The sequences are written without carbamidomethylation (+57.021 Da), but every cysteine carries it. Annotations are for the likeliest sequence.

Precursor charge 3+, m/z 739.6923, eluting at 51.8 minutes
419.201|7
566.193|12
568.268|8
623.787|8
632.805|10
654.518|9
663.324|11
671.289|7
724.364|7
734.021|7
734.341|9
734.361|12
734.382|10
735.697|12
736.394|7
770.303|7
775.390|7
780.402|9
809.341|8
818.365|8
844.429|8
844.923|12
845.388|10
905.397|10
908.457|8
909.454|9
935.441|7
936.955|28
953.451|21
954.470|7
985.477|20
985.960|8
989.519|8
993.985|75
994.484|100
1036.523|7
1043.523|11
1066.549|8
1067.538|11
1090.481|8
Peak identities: {"994.484": "y18++ 13C", "993.985": "y18++", "936.955": "y17++", "953.451": "y9", "985.477": "y18-NH3++", "734.361": "precursor-NH3+++ 13C", "1043.523": "y19++", "844.429": "y15++", "908.457": "y16++", "1066.549": "y10", "935.441": "y9-H2O", "770.303": "b7-H2O", "734.021": "precursor-NH3+++"}
Hits:
  MVNGQEELHIISMETTSIGK: 0.90
Modifications: none
Molecular formula: C93H157N25O33S2
Calculated mass: 2216.0817 Da
Mass error: -12.0 ppm
Share of listed intensity explained: 56%
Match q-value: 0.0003
Order not fixed by the main ion series: E6-I10, S12-K20

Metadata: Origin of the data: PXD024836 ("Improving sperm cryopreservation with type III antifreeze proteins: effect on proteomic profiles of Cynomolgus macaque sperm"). Conditions of this sample: organism: Macaca fascicularis; material: sperm. Digest: trypsin. Measured on timsTOF Pro.